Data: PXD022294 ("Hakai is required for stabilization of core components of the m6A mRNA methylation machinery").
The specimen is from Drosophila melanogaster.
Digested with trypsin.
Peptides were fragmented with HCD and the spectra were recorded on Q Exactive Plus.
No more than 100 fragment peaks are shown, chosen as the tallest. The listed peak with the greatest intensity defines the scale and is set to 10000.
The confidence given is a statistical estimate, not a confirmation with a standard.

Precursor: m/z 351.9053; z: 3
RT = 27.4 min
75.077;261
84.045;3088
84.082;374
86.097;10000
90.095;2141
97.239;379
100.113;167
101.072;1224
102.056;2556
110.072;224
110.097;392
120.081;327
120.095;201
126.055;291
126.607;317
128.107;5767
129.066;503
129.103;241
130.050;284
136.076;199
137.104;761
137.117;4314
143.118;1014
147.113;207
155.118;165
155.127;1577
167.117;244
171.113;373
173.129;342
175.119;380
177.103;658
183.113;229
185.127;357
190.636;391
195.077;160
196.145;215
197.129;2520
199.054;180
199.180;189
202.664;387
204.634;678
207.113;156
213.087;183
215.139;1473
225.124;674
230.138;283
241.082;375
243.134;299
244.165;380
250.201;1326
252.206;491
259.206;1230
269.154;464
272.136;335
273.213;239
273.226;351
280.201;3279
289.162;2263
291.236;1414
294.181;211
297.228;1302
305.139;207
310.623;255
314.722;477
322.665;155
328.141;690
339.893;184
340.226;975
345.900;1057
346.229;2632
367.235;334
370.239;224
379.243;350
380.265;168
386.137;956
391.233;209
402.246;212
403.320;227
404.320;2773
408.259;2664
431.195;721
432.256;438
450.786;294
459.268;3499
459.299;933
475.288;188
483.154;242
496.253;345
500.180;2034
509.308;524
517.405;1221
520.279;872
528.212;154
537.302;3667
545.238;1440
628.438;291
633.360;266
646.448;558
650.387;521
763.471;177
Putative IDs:
- R[Label:13C(6)15N(4)]LQELLK[Label:13C(6)15N(2)]K[Label:13C(6)15N(2)] (prob. 99%)
Modifications: a heavy SILAC label on R1, a heavy SILAC label on K7 and a heavy SILAC label on K8; Chemical formula: C28[13C]18H86N6[15N]8O12; Theoretical neutral mass: 1052.6916 Da; Mass error: +2.3 ppm; Matched intensity: 53%; Bond coverage: 6 of 7; Species: Drosophila melanogaster; Observed mass: 1052.694 Da
Peaks accounted for:
  84.045 immonium E-18
  86.097 immonium L/I
  101.072 immonium Q
  102.056 immonium E
  137.117 y1-18
  155.127 y1
  202.664 y3^2
  204.634 b3^2
  252.206 a2
  259.206 y4^2
  269.154 b4^2
  273.226 y2-18
  280.201 b2
  291.236 y2
  314.722 y5-18^2
  345.900 prec-18^3
  346.229 prec-17^3
  379.243 y6-17^2
  380.265 a3
  391.233 b3-17
  404.320 y3
  408.259 b3
  509.308 a4
  517.405 y4
  520.279 b4-17
  537.302 b4
  628.438 y5-18
  633.360 b5-17
  646.448 y5
  650.387 b5
  763.471 b6